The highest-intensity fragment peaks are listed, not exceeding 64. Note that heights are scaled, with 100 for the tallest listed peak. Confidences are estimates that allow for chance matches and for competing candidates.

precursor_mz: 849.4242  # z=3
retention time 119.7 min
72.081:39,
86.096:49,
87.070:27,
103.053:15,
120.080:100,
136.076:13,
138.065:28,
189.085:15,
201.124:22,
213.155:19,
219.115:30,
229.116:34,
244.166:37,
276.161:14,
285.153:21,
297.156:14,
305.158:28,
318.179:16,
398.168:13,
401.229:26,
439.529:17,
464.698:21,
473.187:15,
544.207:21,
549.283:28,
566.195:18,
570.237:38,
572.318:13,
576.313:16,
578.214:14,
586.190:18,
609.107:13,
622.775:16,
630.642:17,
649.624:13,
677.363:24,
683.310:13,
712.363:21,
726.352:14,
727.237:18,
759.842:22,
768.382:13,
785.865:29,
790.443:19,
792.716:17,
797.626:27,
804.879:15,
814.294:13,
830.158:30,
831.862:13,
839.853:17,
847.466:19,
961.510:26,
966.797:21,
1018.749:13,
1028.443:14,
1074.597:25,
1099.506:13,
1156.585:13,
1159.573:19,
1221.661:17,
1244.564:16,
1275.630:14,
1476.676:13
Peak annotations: y2 (244.17), y5 (576.31), y6 (677.36), y7 (790.44), y8 (847.47), y9 (961.51), y10 (1074.60), y11 (1221.66), y21++ (1159.57), b2 (229.12), b5 (570.24), a2 (201.12), internal-LNG (285.15), internal-VAF (318.18), internal-DEDI (473.19), Imm-V (72.08), Imm-L/I (86.10), Imm-F (120.08)
Peptide call: DLPDEDIEDIVAFLNGLTGQFPK
Estimated probability: 90%
Formula: C115H176N26O39
Monoisotopic mass: 2545.2588 Da
Precursor mass error: -3.2 ppm
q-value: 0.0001
Order taken from the database: D1-L2, P3-E5, D6-A12, G19-F21, P22-K23

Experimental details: The sample originates from Methylotuvimicrobium alcaliphilum 20Z. The sample: material: cells; medium: Pi medium with methane. Proteins were digested with trypsin. Instrument = 6550 iFunnel Q-TOF LC/MS.